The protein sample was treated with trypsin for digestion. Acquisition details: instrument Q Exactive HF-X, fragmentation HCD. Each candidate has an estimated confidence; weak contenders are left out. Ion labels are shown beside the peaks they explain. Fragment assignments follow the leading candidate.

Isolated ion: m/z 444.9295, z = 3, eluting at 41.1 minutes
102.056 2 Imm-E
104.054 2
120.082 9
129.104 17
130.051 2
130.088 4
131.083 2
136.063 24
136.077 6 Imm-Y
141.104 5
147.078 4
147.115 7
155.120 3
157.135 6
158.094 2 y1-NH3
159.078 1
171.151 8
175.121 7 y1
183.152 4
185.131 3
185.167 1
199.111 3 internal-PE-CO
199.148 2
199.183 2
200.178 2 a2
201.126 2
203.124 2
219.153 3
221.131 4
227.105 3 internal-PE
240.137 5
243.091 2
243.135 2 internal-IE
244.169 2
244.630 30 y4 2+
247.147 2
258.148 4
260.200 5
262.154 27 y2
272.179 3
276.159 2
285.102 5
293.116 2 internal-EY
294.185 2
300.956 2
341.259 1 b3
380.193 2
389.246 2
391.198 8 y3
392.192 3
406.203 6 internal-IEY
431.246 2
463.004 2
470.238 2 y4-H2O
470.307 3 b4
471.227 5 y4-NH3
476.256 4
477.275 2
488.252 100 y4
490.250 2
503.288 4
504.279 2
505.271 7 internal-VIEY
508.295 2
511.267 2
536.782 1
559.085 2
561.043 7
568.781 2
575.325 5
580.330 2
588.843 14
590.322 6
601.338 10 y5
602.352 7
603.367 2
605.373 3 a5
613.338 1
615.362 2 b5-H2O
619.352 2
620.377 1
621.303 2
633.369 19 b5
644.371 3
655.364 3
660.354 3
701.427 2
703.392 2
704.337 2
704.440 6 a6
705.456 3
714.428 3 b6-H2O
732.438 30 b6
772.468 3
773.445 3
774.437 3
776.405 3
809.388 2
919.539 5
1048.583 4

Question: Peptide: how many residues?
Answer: The peptide is 11 residues long.

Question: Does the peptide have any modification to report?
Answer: No, none to report.

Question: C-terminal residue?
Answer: The residue is arginine (R).

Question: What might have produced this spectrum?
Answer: KVIEYVIPESR
Confidence: secure, 99%